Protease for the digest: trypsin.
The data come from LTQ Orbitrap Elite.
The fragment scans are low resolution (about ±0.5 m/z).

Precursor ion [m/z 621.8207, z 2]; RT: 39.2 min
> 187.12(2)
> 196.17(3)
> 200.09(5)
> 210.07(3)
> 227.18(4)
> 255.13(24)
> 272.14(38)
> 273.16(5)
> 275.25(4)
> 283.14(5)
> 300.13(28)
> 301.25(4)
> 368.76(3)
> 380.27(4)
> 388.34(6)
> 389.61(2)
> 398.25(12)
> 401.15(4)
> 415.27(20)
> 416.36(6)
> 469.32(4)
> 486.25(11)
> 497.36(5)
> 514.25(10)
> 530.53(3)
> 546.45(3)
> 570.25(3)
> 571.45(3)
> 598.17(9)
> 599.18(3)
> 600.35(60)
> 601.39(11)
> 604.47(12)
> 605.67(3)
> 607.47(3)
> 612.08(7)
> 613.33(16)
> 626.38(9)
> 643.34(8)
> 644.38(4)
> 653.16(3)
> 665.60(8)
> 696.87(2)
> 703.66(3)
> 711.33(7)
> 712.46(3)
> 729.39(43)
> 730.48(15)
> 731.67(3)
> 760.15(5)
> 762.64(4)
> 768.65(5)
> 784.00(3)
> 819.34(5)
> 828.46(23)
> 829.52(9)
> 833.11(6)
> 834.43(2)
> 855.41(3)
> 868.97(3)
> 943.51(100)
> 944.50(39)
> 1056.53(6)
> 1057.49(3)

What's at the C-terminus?
Lysine, symbol K.

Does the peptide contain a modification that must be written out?
No.

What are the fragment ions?
272.14: a2
275.25: y2
300.13: b2
388.34: y3
415.27: b3
416.36: b3 iso1
486.25: a4 or y4-NH3
514.25: b4
600.35: y5
601.39: y5 iso1
643.34: b5
644.38: b5 iso1
711.33: y6-H2O
729.39: y6
730.48: y6 iso1
828.46: y7
829.52: y7 iso1
855.41: b7
943.51: y8
944.50: y8 iso1
1056.53: y9
1057.49: y9 iso1

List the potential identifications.
  WLDVEPDIQK 99%

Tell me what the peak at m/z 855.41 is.
The peak at m/z 855.41 is b7: the first 7 residues (WLDVEPD), charge 1+.